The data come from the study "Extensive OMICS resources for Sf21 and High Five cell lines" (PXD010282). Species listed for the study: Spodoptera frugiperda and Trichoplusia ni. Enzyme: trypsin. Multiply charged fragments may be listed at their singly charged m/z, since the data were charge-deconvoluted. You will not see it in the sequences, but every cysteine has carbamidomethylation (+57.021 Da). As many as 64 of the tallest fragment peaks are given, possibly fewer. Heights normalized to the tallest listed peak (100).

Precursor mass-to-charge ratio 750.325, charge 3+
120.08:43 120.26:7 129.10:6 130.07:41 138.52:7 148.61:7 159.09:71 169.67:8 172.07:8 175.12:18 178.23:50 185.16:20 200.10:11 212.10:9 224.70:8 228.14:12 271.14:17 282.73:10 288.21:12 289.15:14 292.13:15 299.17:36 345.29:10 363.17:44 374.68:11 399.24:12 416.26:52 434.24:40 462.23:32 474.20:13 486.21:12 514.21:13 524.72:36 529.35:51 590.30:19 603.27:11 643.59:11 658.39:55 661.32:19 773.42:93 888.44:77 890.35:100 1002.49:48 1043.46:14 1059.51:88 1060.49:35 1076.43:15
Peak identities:
- 175.12: y1
- 288.21: y2
- 416.26: y3
- 529.35: y4
- 658.39: y5
- 773.42: y6
- 888.44: y7
- 1002.49: y8
- 1059.51: y9
- 514.21: b4
- 890.35: b7
- 1076.43: b8
- 399.24: y3-NH3
- 172.07: internal NG
- 120.08: imm. F
- 159.09: imm. W
Sequences that fit:
* FNDHFNDWNGNDDEIQLR 99%
Mods: none
Elemental formula: C97H133N29O34
Theoretical neutral mass: 2247.9570 Da
Share of listed intensity explained: 56%
Bond coverage: 12 of 17
Observed mass: 2247.953 Da
Residues whose order the peaks leave open: F1-H4, F5-D7